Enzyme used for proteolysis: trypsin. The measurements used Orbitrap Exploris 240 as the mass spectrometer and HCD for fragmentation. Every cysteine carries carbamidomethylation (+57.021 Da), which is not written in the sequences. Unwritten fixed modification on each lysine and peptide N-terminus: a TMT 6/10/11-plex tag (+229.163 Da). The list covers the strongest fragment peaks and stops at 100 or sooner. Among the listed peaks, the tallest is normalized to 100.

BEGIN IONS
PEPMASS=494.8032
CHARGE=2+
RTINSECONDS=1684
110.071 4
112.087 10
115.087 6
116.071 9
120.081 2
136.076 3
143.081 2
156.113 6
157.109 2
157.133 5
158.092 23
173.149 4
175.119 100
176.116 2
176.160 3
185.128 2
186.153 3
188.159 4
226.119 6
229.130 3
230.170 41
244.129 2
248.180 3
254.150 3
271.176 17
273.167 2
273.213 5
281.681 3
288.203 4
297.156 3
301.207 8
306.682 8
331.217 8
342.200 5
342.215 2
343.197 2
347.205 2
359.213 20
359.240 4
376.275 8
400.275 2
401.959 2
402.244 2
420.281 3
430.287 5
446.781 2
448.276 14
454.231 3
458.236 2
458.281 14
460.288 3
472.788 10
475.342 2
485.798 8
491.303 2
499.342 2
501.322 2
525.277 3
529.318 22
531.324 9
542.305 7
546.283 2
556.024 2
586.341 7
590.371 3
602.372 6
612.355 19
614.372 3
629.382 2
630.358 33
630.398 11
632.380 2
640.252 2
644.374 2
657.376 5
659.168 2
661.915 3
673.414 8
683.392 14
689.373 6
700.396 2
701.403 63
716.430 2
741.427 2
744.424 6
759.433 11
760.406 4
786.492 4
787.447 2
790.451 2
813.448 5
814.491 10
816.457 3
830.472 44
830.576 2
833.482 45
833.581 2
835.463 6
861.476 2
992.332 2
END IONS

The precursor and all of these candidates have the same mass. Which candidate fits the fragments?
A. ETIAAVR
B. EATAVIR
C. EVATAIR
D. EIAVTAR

Selected: C, EVATAIR. The b and y ion matches total 5 for A, 6 for B, 11 for C and 5 for D.

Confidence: secure, 99%
Identified fragments: 175.119 (y1); 701.403 (b5); 230.170 (intact tag); 158.092 (y1-NH3); 529.318 (b3); 359.213 (b1); 612.355 (b4-H2O); 271.176 (y2-NH3); 458.281 (b2); 683.392 (b5-H2O); 630.398 (y6); 112.087 (immonium R-NH3); 814.491 (b6); 531.324 (y5); 331.217 (a1); 485.798 (p-H2O²⁺); 226.119 (internal-ATA-H2O); 430.287 (a2); 157.133 (internal-AI-CO); 288.203 (y2); 786.492 (a6); 359.240 (y3); 460.288 (y4); 342.215 (y3-NH3); 343.197 (internal-VATA); 185.128 (internal-AI); 244.129 (internal-ATA); 157.109 (y1-H2O); 501.322 (a3)